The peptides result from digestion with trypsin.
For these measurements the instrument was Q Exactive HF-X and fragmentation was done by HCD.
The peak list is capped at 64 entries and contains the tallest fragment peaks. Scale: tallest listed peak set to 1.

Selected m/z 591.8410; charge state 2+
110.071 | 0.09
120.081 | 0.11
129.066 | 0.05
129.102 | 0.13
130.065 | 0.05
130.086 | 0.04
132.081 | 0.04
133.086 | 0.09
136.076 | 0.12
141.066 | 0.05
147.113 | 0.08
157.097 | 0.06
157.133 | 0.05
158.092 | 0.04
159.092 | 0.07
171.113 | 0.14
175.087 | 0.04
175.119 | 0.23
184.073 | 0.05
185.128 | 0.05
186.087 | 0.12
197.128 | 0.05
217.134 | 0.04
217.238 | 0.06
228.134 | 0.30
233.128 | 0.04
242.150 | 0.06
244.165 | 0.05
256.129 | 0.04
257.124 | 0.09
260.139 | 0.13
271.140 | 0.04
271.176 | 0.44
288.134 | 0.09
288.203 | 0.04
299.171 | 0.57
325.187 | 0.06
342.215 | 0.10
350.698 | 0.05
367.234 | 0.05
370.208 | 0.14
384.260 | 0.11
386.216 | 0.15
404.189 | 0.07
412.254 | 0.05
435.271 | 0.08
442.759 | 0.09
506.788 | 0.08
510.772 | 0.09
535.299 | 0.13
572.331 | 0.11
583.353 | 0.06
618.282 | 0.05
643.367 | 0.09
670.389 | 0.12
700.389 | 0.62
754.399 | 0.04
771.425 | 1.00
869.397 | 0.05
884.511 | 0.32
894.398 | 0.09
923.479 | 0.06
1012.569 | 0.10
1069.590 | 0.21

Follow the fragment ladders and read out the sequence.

Converting the precursor at m/z 591.8410 (2+) to neutral mass gives 1181.667 Da.

y ions, from the C-terminus, starting at water plus a proton (19.018):
y1 175.119: +156.101 = R
y2 288.203: +113.084 = L/I
y3 435.271: +147.068 = F
y4 572.331: +137.060 = H
y5 643.367: +71.036 = A
y6 700.389: +57.022 = G
y7 771.425: +71.036 = A
y8 884.511: +113.086 = L/I
y(n) 1012.569: +128.058 = possibly Q, or A + G (order not shown)
y(n) 1069.590: +57.021 = G
Step from the last y ion to MH+: 113.08 = L/I

b series, N-terminal end first, starting from the mass of a proton (1.007):
b2 171.113: +170.106 = possibly A + V, or G + L/I (order not shown)
b3 228.134: +57.021 = G
b4 299.171: +71.037 = A
b5 412.254: +113.083 = L/I

The peptide comes out as IGGAIAGAHFIR, calculated mass 1181.667 Da. These steps cannot tell L from I.

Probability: 99%
Ion assignments:
y1	175.119
y2	288.203
y3	435.271
y4	572.331
y5	643.367
y6	700.389
y6^2	350.698
y7	771.425
y7^2	386.216
y8	884.511
y8^2	442.759
y10	1012.569
y10^2	506.788
y11	1069.590
y11^2	535.299
b2	171.113
b3	228.134
b4	299.171
b5	412.254
y1-NH3	158.092
y2-NH3	271.176
y7-NH3	754.399
a5	384.260
int. GA	129.066
int. AI-CO	157.133
int. AI	185.128
int. GGA	186.087
int. GAI	242.150
H immonium	110.071
F immonium	120.081